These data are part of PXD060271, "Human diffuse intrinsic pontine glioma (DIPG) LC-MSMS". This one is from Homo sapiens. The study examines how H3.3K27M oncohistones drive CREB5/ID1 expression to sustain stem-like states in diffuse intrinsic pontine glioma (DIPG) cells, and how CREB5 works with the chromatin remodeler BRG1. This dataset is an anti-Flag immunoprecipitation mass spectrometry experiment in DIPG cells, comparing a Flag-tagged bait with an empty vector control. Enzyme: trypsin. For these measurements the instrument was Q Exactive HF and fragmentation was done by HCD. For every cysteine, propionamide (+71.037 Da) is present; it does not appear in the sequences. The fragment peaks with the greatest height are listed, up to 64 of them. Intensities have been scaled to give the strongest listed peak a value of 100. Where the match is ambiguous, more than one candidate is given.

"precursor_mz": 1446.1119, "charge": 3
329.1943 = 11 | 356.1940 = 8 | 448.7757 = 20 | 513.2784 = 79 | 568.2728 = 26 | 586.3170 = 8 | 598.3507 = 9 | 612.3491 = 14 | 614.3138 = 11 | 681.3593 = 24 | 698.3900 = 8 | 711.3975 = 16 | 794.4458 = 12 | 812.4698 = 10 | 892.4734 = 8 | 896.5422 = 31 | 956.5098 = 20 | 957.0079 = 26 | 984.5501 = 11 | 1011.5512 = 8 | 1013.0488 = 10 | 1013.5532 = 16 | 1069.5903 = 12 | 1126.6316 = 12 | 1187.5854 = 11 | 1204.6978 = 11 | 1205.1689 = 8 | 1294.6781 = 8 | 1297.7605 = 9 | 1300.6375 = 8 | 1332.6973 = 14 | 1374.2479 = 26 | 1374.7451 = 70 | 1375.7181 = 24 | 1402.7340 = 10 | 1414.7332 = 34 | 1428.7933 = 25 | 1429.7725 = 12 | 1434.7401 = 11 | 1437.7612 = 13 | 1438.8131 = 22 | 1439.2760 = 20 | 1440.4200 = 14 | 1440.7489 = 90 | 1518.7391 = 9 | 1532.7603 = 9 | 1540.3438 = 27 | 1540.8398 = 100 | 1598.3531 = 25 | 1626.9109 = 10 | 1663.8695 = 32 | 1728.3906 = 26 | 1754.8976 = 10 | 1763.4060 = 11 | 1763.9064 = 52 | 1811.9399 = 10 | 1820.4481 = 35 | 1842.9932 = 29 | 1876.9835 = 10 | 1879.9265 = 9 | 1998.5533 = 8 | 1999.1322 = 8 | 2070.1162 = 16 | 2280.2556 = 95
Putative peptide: QTINQLLAEMDGFKPNEGVIIIGATNFPEALDNALIRPGR - very likely, 90%
Formula: C192H311N53O59S | Monoisotopic mass: 4335.2685 Da | Error: +10.4 ppm | Matched intensity: 33% | Bond coverage: 13 of 39
Ions assigned: y3+ at 329.19; internal INQ at 356.19; y8++ at 448.78; b5-NH3+ at 568.27; y11++ at 598.35; b6-NH3+ at 681.36; b6+ at 698.39; y13++ at 711.40; b7-NH3+ at 794.45; y16++ at 892.47; y8+ at 896.54; y18++ at 956.51; y18++ iso1 at 957.01; b9+ at 1011.55; y19++ at 1013.05; y19++ iso1 at 1013.55; y20++ at 1069.59; y26++ at 1374.25; y26++ iso1 at 1374.75; b26-H2O++ at 1375.72; y27-NH3++ at 1429.77; precursor-NH3+++ at 1440.42; y29++ at 1540.34; y33-NH3++ at 1754.90; y33++ at 1763.41